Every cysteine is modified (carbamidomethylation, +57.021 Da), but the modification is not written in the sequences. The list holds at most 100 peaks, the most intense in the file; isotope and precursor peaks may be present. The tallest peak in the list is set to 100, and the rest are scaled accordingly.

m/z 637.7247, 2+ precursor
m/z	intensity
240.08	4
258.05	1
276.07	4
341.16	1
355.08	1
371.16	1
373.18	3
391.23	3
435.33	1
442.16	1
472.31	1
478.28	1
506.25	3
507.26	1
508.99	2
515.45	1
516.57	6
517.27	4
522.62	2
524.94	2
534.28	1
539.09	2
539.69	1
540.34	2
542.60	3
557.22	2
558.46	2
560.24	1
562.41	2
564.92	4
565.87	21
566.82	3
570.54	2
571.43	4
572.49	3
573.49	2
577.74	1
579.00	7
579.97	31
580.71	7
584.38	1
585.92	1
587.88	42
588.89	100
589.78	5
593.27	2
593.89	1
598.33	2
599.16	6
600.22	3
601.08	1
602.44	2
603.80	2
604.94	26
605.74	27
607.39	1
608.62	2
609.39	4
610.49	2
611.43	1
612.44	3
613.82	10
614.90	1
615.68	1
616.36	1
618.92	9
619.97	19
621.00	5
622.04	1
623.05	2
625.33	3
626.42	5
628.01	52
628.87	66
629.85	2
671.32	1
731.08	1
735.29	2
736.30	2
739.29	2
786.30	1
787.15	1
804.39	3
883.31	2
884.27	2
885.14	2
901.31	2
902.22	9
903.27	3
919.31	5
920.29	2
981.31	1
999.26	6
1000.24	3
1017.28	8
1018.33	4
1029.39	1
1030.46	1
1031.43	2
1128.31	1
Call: GSLDS[+79.9663]DNDDEK [99%]
Theoretical neutral mass: 1273.4347 Da | Intensity explained: 38% | Cleavages seen: 6 of 10 | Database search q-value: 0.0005 | Precursor neutral mass: 1273.435 Da | Order taken from the database: G1-S2, S5-N7, E10-K11
Marked peaks: 276.07 = y2, 391.23 = y3, 506.25 = y4, 902.22 = y7, 1017.28 = y8, 565.87 = y9(2+), 804.39 = y7-98, 919.31 = y8-98, 240.08 = b3-18, 442.16 = b5-98, 901.31 = b9-98, 588.89 = parent-98(2+), 628.87 = parent-18(2+), 507.26 = y4 iso1, 903.27 = y7 iso1, 920.29 = y8-98 iso1, 1018.33 = y8 iso1

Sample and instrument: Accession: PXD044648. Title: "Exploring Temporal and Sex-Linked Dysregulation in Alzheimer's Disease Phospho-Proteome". Species: Mus musculus. Conditions of this sample: material: hippocampus; time: 9 months of age; extract: TiO2-enriched phosphopeptides. The sample was digested using trypsin. Which instrument and fragmentation? LTQ Orbitrap Elite and CID. Expect fragment mass errors of up to 0.5 m/z.